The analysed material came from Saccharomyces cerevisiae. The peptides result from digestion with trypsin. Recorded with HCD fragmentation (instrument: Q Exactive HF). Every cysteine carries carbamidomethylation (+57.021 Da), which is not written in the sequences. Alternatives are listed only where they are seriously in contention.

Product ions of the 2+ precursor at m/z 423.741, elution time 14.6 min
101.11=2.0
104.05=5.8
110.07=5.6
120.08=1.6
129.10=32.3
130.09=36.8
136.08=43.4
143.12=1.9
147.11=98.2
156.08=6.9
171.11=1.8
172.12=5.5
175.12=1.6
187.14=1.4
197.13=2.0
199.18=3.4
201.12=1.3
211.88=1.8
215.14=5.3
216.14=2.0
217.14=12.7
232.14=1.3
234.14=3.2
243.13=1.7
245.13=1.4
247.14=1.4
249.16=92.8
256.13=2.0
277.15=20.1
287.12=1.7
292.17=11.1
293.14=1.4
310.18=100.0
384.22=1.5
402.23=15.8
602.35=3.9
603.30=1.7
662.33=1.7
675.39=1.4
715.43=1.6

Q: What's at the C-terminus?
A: Lysine (K).

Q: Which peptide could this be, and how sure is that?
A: MLSIPASK
Estimated probability: 95%

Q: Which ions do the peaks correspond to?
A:
Imm-K	101.11
Imm-M	104.05
y1-H2O	129.10
y1-NH3	130.09
y1	147.11
int(LS)	201.12
a2	217.14
y2	234.14
b2	245.13
y5-H2O++	249.16
int(PAS)	256.13
y4-H2O	384.22
y4	402.23
y6	602.35
y7	715.43

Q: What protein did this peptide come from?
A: Chorismate synthase ARO2 (ARO2, P28777), residues 246 to 253.

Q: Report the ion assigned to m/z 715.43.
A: The m/z 715.43 peak is y7, meaning the last 7 residues (LSIPASK), charge 1+.